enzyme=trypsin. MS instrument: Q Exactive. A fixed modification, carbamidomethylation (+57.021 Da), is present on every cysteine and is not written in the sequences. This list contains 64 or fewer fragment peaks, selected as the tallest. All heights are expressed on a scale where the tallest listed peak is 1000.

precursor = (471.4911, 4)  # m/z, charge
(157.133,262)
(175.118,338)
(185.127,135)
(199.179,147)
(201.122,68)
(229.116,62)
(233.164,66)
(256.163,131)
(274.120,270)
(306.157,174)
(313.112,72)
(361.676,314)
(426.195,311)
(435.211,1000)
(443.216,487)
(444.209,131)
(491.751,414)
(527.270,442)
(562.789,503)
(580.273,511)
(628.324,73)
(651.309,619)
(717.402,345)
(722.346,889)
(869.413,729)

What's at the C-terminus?
Residue: arginine (R).

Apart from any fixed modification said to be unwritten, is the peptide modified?
Modifications to report: none.

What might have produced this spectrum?
IDQSIAMAALFAAHHMR [near certain]

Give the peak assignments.
157.133 = int(IA-CO); 175.118 = y1; 185.127 = int(IA); 201.122 = a2; 229.116 = b2; 256.163 = int(AAL); 274.120 = int(AMA); 306.157 = y2; 361.676 = y6^2; 426.195 = b4-H2O; 435.211 = y7^2; 443.216 = y3; 444.209 = b4; 491.751 = y8^2; 527.270 = y9^2; 562.789 = y10^2; 580.273 = y4; 628.324 = b6; 651.309 = y5; 722.346 = y6; 869.413 = y7

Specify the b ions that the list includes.
b2, b4 and b6.

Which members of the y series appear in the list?
y1, y2, y3, y4, y5, y6, y7, y8, y9 and y10.

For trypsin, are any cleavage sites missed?
Missed cleavages: none.

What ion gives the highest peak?
For m/z 435.211, the assignment is y7^2: the last 7 residues (FAAHHMR), charge 2+.